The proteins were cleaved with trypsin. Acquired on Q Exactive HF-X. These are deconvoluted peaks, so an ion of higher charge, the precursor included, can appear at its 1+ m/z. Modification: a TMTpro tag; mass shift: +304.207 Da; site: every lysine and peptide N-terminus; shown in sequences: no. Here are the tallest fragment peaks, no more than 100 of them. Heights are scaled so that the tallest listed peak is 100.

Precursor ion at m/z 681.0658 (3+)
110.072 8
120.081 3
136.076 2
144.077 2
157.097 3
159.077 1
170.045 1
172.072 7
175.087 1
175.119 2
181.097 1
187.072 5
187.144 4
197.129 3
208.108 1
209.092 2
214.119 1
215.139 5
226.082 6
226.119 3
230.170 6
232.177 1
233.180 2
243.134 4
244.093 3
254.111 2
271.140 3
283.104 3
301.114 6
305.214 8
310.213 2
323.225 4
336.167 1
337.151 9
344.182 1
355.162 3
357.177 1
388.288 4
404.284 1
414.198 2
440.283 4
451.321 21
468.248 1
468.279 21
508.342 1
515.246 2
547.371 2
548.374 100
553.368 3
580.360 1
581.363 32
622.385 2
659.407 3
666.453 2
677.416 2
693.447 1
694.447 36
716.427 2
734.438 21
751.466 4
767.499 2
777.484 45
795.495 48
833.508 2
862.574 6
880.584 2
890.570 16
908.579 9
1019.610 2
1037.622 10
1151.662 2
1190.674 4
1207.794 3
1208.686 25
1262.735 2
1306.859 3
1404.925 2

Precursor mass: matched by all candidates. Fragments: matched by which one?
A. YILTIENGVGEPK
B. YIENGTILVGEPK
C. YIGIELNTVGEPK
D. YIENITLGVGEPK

Option A.

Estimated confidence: confident
What each peak is: imm. Y 136.08, internal NG-CO 144.08, internal GV 157.10, internal GE-CO 159.08, internal NG 172.07, internal GE 187.07, internal LT-CO 187.14, internal LT-H2O 197.13, internal GVG 214.12, internal LT 215.14, internal EN-H2O 226.08, internal IE 243.13, internal EN 244.09, internal NGV 271.14, internal ENG-H2O 283.10, internal ENG 301.11, whole tag 305.21, internal TIE 344.18, internal IEN 357.18, internal IENG 414.20, a1 440.28, y1 451.32, b1 468.28, y2 548.37, a2 553.37, b2 581.36, y3-H2O 659.41, a3 666.45, y3 677.42, b3 694.45, y4-H2O 716.43, y4 734.44, a4 767.50, b4-H2O 777.48, b4 795.50, y5 833.51, a5 880.58, b5-H2O 890.57, b5 908.58, b6-H2O 1019.61, b6 1037.62, b7 1151.66, b8-H2O 1190.67, b8 1208.69